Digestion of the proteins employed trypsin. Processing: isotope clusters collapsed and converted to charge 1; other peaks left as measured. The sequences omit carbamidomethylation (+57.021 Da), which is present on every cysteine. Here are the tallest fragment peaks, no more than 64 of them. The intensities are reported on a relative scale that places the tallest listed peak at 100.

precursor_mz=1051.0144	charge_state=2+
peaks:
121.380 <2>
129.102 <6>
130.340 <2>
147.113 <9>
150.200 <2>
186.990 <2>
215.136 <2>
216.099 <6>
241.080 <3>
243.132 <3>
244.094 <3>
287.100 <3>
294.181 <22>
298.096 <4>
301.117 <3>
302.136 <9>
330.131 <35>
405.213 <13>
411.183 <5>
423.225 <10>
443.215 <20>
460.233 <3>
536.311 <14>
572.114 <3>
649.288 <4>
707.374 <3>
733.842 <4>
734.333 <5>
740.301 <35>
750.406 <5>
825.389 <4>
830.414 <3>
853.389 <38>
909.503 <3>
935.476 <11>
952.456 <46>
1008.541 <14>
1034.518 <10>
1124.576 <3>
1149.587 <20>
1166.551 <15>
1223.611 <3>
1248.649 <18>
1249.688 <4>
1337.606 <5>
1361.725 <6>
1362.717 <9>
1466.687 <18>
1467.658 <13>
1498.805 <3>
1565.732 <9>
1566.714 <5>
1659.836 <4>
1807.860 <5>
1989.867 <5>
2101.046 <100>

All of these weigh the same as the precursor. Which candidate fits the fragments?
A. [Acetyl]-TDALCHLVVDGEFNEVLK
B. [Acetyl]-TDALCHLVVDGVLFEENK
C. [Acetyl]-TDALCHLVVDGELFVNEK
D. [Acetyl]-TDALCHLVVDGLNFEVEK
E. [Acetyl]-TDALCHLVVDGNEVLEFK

E fits best. Matching b and y ions: 12 for A, 12 for B, 12 for C, 12 for D and 20 for E.

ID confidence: 99%
Fragment ions: 129.10 -> y1-H2O; 147.11 -> y1; 216.10 -> int NE-CO; 241.08 -> b2-H2O; 244.09 -> int NE; 287.10 -> int DGN; 294.18 -> y2; 298.10 -> int CH; 301.12 -> int GNE; 302.14 -> a3; 330.13 -> b3; 405.21 -> y3-H2O; 411.18 -> int LCH; 423.23 -> y3; 443.22 -> b4; 536.31 -> y4; 733.84 -> b13++; 740.30 -> b6; 825.39 -> a7; 853.39 -> b7; 935.48 -> y8; 952.46 -> b8; 1149.59 -> y10; 1166.55 -> b10; 1248.65 -> y11; 1337.61 -> b12; 1361.73 -> y12; 1362.72 -> y12 13C; 1466.69 -> b13; 1498.81 -> y13; 1565.73 -> b14; 1807.86 -> b16; 2101.05 -> parent